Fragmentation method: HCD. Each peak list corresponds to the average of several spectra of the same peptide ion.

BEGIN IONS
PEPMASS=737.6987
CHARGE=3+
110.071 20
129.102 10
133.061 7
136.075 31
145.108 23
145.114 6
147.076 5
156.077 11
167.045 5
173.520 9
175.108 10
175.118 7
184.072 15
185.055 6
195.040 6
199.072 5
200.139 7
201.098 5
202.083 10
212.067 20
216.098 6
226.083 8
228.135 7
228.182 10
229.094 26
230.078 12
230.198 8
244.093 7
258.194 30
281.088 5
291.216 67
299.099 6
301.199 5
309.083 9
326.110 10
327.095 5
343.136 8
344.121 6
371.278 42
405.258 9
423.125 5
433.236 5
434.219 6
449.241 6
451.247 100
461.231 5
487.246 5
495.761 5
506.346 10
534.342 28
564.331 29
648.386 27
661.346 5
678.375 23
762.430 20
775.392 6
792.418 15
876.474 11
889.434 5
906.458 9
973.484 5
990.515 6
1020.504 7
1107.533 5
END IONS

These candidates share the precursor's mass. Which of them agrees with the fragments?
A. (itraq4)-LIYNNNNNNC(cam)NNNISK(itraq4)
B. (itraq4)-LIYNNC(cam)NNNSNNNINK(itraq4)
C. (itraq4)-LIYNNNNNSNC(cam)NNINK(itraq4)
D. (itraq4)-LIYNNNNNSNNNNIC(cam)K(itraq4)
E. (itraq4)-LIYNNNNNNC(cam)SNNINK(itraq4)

Answer: D
Matched b and y fragment ions: 9 for A, 7 for B, 12 for C, 15 for D and 10 for E.

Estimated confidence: 0.99
Peak assignments: 136.08 -> immonium Y, 145.11 -> tag ion, 184.07 -> int. NS-H2O, 200.14 -> int. NI-CO, 201.10 -> int. NN-CO, 202.08 -> int. NS, 228.14 -> int. NI, 229.09 -> int. NN, 230.20 -> a1, 258.19 -> b1, 291.22 -> y1, 343.14 -> int. NNN, 371.28 -> b2, 433.24 -> y2-H2O, 434.22 -> y2-NH3, 451.25 -> y2, 506.35 -> a3, 534.34 -> b3, 564.33 -> y3, 648.39 -> b4, 661.35 -> y4-NH3, 678.38 -> y4, 762.43 -> b5, 775.39 -> y5-NH3, 792.42 -> y5, 876.47 -> b6, 889.43 -> y6-NH3, 906.46 -> y6, 973.48 -> b7-NH3, 990.52 -> b7, 1020.50 -> y7, 1107.53 -> y8